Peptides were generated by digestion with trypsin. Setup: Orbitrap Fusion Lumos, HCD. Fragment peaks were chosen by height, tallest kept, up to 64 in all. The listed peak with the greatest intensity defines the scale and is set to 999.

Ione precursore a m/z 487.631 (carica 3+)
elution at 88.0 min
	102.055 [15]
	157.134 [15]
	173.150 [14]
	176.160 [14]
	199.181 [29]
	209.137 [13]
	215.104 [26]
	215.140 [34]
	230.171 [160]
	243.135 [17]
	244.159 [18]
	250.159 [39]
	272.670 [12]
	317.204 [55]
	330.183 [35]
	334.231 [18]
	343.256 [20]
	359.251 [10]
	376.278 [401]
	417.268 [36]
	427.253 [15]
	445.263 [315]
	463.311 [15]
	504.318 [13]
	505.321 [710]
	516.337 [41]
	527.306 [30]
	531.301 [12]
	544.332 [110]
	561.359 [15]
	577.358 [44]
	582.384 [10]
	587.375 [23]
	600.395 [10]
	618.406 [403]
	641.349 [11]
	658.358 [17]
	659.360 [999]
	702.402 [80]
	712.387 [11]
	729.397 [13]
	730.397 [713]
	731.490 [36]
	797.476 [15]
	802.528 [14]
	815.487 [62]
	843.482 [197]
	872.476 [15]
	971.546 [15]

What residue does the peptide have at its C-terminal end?
Residue: lysine (K).

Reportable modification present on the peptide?
Yes, as follows: a TMT 6/10/11-plex tag on the N-terminus and a TMT 6/10/11-plex tag on K9.

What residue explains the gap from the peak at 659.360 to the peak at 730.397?
The interval measures 71.037 and matches alanine (A), residue mass 71.037.

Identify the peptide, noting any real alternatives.
1. [+229.1629]-SQVDALLEK[+229.1629] [0.99]

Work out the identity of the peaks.
102.055 imm(E)
215.104 int VD
215.140 int LE-CO
230.171 whole tag
243.135 int LE
244.159 y2-H2O++
317.204 b1
359.251 y1-NH3
376.278 y1
417.268 a2
427.253 b2-H2O
445.263 b2
505.321 y2
516.337 a3
527.306 b3-NH3
544.332 b3
600.395 y3-H2O
618.406 y3
641.349 b4-H2O
659.360 b4
702.402 a5
712.387 b5-H2O
730.397 b5
731.490 y4
802.528 y5
815.487 a6
843.482 b6

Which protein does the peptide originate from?
Molybdenum ABC transporter, periplasmic molybdate-binding protein (Dhaf_4560, B8FWR3), residues 108 to 116.

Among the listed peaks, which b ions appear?
b1, b2, b3, b4, b5 and b6.